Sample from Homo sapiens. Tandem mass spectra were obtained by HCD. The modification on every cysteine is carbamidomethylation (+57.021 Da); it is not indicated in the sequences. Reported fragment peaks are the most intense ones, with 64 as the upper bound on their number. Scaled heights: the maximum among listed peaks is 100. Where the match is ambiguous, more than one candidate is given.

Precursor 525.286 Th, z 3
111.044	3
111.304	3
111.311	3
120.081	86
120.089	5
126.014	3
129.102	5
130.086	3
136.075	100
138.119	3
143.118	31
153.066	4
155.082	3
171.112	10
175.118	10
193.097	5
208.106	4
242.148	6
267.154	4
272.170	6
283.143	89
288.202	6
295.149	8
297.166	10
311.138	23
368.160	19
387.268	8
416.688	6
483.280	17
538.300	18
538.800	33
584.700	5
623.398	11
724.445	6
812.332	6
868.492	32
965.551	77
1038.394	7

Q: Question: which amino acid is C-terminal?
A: Arginine (R)

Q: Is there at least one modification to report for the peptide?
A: No, none to report.

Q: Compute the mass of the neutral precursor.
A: It is 1572.836 Da, since (m/z − 1.00728) × 3 gives that value.

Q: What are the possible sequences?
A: FYGIQPGSTVHVLR
Est. probability: 0.99

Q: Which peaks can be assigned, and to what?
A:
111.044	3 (n/a)
111.304	3 (n/a)
111.311	3 (n/a)
120.081	86 (immonium F)
120.089	5 (n/a)
126.014	3 (n/a)
129.102	5 (n/a)
130.086	3 (n/a)
136.075	100 (immonium Y)
138.119	3 (n/a)
143.118	31 (int(GI-CO))
153.066	4 (n/a)
155.082	3 (int(PG))
171.112	10 (int(GI))
175.118	10 (y1)
193.097	5 (n/a)
208.106	4 (n/a)
242.148	6 (int(IQ))
267.154	4 (n/a)
272.170	6 (n/a)
283.143	89 (a2)
288.202	6 (y2)
295.149	8 (n/a)
297.166	10 (n/a)
311.138	23 (b2)
368.160	19 (b3)
387.268	8 (y3)
416.688	6 (n/a)
483.280	17 (y9^2)
538.300	18 (y10-H2O^2)
538.800	33 (y10-NH3^2)
584.700	5 (n/a)
623.398	11 (y5)
724.445	6 (y6)
812.332	6 (n/a)
868.492	32 (y8)
965.551	77 (y9)
1038.394	7 (n/a)

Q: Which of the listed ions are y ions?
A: y1, y2, y3, y5, y6, y8 and y9.

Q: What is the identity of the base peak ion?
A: Ion: immonium Y. m/z: 136.075. Corresponds to the immonium ion of tyrosine.

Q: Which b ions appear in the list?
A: b2 and b3.

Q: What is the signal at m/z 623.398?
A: The signal at m/z 623.398 is annotated y5: the last 5 residues (VHVLR), charge 1+.